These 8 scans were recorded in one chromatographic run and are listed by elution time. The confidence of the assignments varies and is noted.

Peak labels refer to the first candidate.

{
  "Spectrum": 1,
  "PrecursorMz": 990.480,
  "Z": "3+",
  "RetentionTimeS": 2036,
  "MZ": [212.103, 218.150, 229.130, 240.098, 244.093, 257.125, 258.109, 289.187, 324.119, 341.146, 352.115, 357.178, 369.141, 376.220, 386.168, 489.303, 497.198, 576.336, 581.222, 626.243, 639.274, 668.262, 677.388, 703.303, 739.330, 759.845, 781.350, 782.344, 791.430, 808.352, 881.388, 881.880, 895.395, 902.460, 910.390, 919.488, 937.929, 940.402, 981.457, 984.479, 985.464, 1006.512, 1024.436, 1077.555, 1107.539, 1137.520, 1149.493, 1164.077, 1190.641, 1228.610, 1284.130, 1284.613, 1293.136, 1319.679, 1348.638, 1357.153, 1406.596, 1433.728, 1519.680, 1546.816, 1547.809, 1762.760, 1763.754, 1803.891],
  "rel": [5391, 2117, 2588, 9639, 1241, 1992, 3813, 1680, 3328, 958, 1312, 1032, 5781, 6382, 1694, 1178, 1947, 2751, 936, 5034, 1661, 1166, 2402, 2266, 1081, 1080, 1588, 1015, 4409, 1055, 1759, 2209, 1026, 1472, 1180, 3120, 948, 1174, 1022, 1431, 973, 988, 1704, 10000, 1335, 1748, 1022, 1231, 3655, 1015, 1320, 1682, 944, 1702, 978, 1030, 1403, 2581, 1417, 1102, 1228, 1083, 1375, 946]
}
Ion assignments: none
Proposed peptides: not identified

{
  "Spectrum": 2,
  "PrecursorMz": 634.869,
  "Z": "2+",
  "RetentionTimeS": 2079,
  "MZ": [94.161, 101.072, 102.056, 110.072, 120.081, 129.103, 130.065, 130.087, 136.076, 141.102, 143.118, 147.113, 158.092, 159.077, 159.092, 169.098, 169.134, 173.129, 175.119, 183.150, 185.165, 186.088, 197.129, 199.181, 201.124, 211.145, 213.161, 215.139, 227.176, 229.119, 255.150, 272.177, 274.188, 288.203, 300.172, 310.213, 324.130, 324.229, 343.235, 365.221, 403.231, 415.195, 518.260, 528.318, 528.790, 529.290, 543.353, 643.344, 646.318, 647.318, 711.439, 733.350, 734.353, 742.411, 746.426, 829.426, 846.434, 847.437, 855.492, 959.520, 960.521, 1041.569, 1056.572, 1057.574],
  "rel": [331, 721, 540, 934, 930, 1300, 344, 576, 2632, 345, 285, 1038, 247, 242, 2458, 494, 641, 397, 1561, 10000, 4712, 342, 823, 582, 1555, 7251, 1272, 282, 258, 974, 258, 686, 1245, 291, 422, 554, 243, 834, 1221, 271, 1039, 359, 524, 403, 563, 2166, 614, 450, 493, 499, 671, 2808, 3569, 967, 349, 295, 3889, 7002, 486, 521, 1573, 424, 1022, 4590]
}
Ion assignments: {"185.165": "a(2)", "846.434": "y(7)", "733.350": "y(6)", "175.119": "y(1)", "213.161": "b(2)", "274.188": "y(2)", "403.231": "y(3)", "1056.572": "y(9)", "324.229": "internal IPI", "101.072": "Q immonium", "528.790": "y(9)^2", "310.213": "b(3)", "102.056": "E immonium", "518.260": "y(4)", "959.520": "y(8)", "646.318": "y(5)", "158.092": "y(1)-17"}
Proposed peptides: {"VIPIISQN[Deamidated]EVR": "confident, 98%"}
Cleavages seen: 9 of 10; Stretches of unproven order: V1-I2

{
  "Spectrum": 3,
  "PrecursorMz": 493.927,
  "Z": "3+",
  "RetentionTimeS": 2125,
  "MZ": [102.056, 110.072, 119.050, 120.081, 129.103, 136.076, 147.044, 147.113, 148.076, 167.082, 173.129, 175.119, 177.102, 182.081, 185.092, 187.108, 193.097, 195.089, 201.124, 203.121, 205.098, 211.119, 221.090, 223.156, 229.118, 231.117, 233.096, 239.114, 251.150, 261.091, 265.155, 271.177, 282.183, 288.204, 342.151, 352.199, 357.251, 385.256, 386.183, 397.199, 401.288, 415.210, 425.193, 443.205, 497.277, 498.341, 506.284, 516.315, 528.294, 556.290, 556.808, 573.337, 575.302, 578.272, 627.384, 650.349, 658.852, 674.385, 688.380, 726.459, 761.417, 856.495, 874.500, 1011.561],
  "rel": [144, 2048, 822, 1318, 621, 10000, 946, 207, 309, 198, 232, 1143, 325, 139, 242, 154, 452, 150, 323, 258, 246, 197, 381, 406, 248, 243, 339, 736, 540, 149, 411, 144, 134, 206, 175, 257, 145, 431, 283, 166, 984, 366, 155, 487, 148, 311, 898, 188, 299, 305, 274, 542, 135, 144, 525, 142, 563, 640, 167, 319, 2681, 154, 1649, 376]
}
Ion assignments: none
Proposed peptides: no reliable match

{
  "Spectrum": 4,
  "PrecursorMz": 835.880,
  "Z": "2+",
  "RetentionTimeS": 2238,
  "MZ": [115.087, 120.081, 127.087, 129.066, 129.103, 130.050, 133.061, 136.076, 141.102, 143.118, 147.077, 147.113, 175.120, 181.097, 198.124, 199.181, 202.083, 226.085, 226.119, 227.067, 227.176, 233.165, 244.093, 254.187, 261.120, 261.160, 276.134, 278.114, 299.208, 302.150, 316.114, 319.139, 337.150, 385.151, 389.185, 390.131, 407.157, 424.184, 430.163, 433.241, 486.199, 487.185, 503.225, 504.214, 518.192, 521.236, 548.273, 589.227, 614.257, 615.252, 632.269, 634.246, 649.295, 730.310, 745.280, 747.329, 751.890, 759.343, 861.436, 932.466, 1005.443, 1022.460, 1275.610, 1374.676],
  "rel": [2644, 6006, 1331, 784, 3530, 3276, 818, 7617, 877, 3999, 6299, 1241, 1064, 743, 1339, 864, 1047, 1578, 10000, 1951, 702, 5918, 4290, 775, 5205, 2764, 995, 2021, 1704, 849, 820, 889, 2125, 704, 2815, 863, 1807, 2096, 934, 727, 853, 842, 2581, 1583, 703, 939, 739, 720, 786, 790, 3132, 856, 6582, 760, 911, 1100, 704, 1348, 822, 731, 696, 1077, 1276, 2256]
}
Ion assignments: {"226.119": "internal QP", "136.076": "Y immonium", "649.295": "y(5)", "147.077": "y(1)", "120.081": "F immonium", "233.165": "a(2)", "261.120": "y(2)", "244.093": "y(2)-17", "130.050": "y(1)-17", "632.269": "y(5)-17", "389.185": "internal PQY", "261.160": "b(2)", "503.225": "internal PQYN", "424.184": "y(3)", "278.114": "internal YN", "407.157": "y(3)-17", "198.124": "internal QP-28", "747.329": "b(7)", "1022.460": "b(9)", "276.134": "internal FQ", "319.139": "internal NGF", "316.114": "internal ADE", "129.066": "y(1)-18", "730.310": "b(7)-17"}
Proposed peptides: {"FIADENGFQPQYNQ": "fairly confident, 90%"}
Cleavages seen: 6 of 13; Stretches of unproven order: F1-I2, A3-G7, F8-Q9, P10-Q11

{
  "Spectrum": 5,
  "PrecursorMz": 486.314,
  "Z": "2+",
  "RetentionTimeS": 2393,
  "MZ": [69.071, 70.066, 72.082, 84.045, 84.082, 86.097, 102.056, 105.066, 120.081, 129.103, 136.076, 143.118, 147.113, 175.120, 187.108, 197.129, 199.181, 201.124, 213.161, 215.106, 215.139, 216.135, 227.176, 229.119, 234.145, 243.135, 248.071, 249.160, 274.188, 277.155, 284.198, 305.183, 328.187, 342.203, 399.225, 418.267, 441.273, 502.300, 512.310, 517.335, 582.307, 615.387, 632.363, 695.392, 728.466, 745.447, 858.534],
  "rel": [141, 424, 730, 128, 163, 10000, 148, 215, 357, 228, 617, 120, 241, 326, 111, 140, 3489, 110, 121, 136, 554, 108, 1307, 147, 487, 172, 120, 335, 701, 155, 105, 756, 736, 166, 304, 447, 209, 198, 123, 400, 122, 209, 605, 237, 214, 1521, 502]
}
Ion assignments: {"86.097": "L/I immonium", "199.181": "a(2)", "745.447": "y(7)", "227.176": "b(2)", "305.183": "y(3)", "328.187": "internal LDV", "72.082": "V immonium", "632.363": "y(6)", "858.534": "y(8)", "234.145": "y(2)", "418.267": "y(4)", "517.335": "y(5)", "399.225": "internal DVLA", "147.113": "y(1)", "129.103": "y(1)-18", "441.273": "internal LLDV", "342.203": "internal LLD", "84.082": "K-17 immonium", "229.119": "internal LD", "215.106": "internal DV", "213.161": "internal VL", "187.108": "internal DV-28", "201.124": "y(4)-17^2", "216.135": "y(2)-18", "284.198": "internal VLA"}
Proposed peptides: {"ILLDVLASK": "confident, 99%"}
Cleavages seen: 8 of 8; Stretches of unproven order: none

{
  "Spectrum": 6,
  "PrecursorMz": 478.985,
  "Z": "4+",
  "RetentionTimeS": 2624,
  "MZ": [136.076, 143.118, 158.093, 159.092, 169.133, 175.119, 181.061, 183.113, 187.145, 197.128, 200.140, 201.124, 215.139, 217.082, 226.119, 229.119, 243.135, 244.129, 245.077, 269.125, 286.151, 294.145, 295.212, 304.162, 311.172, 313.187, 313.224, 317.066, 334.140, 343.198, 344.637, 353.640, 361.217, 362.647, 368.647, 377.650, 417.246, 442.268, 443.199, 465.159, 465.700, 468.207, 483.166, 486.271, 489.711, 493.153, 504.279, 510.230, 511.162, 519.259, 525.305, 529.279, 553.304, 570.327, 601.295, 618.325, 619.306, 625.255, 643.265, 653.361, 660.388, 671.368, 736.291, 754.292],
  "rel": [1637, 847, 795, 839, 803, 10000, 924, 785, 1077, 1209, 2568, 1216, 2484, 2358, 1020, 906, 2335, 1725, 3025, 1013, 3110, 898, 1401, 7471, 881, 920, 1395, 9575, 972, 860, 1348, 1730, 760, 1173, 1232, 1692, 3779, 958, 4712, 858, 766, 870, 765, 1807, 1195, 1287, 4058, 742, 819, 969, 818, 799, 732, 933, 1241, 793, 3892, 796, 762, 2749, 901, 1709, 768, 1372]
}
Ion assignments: {"175.119": "y(1)", "304.162": "y(2)", "443.199": "y(7)^2", "504.279": "y(4)", "417.246": "y(3)", "286.151": "y(2)-18", "245.077": "internal DE", "653.361": "b(6)-18", "200.140": "b(2)", "215.139": "internal TL", "217.082": "internal DE-28", "243.135": "internal LE", "486.271": "y(4)-18", "244.129": "y(4)-17^2", "671.368": "b(6)", "377.650": "y(6)-18^2", "295.212": "b(3)-18", "313.224": "b(3)", "754.292": "y(6)-18", "201.124": "internal SL", "197.128": "internal TL-18", "187.145": "internal TL-28", "442.268": "b(4)", "570.327": "b(5)", "229.119": "internal LD", "343.198": "internal QTL", "511.162": "internal ELED[Cation:Al]", "625.255": "y(5)-18", "158.093": "y(1)-17", "183.113": "b(2)-17", "643.265": "y(5)", "553.304": "b(5)-17"}
Proposed peptides: {"AKLEQTLDELEDSLER with an aluminium ion in place of three protons (+23.958 Da) (unlocalised)": "fairly confident, 90%"}

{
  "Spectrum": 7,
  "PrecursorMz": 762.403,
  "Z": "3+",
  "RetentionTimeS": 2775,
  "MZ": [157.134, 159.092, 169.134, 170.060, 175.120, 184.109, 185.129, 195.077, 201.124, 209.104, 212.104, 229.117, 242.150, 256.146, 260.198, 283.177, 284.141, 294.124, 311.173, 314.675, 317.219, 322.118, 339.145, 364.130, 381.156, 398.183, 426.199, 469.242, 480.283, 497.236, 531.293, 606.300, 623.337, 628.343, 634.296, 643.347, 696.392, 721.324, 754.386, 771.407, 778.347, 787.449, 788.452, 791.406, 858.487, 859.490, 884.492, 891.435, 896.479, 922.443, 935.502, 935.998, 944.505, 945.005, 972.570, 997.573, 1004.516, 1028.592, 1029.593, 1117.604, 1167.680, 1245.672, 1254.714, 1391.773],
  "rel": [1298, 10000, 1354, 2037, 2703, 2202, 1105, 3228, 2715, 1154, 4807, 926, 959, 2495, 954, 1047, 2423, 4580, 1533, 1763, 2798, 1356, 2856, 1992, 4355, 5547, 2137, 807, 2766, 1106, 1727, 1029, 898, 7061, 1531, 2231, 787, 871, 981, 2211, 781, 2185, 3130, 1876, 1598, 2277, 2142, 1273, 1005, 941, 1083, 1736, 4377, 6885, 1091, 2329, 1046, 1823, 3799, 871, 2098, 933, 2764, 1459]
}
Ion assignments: none
Proposed peptides: no confident match

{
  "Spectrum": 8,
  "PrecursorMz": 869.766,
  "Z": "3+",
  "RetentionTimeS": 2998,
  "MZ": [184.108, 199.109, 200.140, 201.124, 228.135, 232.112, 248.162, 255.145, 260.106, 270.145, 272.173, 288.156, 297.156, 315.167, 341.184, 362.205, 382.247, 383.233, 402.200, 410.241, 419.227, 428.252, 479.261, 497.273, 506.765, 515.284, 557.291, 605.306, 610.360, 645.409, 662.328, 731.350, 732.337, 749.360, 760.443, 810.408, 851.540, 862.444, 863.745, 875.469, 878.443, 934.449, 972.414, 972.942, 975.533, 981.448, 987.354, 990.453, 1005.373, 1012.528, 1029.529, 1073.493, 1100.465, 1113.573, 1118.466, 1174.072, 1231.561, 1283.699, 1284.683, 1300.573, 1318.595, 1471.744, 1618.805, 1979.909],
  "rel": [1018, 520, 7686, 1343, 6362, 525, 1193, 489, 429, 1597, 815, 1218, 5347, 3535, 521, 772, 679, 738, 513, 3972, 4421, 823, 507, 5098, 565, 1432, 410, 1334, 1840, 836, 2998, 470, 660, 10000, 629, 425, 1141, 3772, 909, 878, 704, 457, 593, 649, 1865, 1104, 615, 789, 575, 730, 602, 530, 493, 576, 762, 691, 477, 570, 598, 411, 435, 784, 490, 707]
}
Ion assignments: {"875.469": "y(7)", "645.409": "y(5)", "272.173": "y(2)", "1471.744": "y(13)", "1012.528": "y(8)", "878.443": "y(15)^2", "760.443": "y(6)", "972.414": "b(17)-17^2", "1113.573": "y(9)", "1283.699": "y(11)", "506.765": "y(8)^2", "232.112": "a(2)", "1618.805": "y(14)", "255.145": "y(2)-17", "260.106": "b(2)", "557.291": "y(9)^2"}
Proposed peptides: {"QMSLFDQHFGMGLTHDDLLFPR at M+2": "leaning, 65%", "QMSLFDQ[Deamidated]HFGMGLTHDDLLFPR at M+1": "doubtful, 20%"}
Either deamidation, or the instrument picked a heavier isotope.

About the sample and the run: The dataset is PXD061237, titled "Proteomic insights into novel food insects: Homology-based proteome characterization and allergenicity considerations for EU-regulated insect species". Experimental condition: material: dried whole insect powder. The protease here was trypsin. Which instrument? Q Exactive HF.